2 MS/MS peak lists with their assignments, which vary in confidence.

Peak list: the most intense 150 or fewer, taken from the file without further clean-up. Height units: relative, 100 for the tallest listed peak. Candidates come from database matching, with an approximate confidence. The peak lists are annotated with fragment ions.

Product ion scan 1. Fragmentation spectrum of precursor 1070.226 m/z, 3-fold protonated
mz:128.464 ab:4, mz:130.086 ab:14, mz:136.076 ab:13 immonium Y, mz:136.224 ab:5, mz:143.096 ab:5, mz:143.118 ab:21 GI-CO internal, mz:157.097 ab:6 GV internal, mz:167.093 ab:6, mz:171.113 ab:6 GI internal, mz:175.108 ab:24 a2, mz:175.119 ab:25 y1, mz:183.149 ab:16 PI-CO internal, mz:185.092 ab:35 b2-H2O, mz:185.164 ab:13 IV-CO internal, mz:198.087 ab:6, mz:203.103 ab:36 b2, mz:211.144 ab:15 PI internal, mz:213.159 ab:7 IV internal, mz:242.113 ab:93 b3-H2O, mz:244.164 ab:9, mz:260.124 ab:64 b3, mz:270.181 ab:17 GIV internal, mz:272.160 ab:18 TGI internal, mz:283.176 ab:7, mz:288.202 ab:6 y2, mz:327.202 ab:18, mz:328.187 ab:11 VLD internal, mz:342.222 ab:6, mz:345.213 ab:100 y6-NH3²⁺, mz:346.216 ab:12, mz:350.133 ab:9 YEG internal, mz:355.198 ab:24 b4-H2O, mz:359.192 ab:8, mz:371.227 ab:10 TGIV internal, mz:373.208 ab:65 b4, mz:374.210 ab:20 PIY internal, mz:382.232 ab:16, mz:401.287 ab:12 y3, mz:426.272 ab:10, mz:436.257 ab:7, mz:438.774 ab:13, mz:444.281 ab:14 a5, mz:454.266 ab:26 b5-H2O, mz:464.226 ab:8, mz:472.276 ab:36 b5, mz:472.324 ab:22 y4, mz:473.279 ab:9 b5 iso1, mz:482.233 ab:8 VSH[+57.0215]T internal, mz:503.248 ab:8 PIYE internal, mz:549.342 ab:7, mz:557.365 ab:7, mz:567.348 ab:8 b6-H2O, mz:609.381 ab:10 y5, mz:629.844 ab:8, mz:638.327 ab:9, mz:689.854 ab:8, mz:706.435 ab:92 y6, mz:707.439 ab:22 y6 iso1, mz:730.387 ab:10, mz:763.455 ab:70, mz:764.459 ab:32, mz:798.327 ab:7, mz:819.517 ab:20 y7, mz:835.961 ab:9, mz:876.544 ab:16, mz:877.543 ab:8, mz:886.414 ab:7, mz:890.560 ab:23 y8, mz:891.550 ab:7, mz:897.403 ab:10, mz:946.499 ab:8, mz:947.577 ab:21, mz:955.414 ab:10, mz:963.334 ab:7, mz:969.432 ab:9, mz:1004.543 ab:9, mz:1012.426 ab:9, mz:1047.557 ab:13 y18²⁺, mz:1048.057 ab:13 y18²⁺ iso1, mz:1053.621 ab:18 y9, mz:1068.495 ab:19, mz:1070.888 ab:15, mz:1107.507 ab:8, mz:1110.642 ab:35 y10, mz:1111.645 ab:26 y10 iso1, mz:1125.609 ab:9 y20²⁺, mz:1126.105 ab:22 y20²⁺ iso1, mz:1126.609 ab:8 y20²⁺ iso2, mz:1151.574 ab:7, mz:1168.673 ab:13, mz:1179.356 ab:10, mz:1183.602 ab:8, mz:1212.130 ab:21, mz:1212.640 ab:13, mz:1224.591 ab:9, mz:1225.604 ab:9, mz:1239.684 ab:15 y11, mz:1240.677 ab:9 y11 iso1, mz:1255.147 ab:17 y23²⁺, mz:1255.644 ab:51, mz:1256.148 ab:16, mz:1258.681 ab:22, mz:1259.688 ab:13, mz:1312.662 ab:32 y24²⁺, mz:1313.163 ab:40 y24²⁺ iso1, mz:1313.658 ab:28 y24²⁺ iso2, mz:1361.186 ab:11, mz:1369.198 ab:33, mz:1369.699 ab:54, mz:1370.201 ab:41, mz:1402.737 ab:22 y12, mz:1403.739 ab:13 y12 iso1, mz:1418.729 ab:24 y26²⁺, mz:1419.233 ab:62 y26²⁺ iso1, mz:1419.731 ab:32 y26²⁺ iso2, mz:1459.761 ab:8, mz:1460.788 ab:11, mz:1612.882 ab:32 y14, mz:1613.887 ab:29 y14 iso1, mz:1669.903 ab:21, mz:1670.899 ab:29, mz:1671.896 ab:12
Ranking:
  TTGIVLDSGDGVSH[+57.0215]TVPIYEGYALPHAILR (prob. 0.55)

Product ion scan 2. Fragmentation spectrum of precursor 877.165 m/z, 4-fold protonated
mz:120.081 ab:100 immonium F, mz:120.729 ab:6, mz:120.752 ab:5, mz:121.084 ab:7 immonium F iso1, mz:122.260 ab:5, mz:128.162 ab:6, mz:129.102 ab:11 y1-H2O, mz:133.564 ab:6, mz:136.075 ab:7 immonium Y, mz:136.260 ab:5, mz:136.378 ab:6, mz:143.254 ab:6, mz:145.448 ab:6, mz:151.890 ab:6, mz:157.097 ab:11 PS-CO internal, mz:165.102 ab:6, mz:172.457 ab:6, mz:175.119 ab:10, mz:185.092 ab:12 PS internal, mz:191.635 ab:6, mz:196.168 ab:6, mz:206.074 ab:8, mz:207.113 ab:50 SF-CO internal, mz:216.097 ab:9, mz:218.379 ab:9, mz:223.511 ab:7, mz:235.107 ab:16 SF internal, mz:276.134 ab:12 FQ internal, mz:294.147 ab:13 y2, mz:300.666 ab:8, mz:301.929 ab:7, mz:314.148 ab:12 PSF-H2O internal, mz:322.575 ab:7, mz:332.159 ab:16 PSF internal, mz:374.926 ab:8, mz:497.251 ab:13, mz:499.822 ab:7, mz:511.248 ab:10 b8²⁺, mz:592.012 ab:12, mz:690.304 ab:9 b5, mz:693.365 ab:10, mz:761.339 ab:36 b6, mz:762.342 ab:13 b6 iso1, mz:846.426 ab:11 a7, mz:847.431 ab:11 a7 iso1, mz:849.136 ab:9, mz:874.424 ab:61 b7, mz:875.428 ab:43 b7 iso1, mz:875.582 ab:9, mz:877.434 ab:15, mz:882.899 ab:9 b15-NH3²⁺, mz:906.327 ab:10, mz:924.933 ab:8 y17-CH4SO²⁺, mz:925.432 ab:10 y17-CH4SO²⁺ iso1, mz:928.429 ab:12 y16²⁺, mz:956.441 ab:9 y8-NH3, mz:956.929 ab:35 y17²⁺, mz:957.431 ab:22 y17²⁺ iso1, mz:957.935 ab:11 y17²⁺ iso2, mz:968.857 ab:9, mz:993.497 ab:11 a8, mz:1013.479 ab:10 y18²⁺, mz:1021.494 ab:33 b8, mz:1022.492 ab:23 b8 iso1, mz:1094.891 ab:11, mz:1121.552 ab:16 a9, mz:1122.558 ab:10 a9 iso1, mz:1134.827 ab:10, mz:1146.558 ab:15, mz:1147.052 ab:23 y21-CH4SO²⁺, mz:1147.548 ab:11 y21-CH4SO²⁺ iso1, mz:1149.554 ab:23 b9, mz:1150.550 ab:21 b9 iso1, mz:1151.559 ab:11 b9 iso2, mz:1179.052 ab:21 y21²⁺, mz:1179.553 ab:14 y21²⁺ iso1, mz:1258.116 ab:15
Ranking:
  FRC[+57.0215]PEALFQPSFLGMEAN[+0.9840]GIHETTYNSIM[+15.9949]K (prob. 0.45)
  FRC[+57.0215]PEALFQPSFLGMEANGIHETTYNSIM[+15.9949]K at M+1 (prob. 0.25)
  FRC[+57.0215]PEALFQPSFLGMEANGIHETTYN[+0.9840]SIM[+15.9949]K (prob. 0.20)
Either deamidation, or the instrument picked a heavier isotope.

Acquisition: Proteins were cut into peptides with trypsin. Measured on Orbitrap Fusion.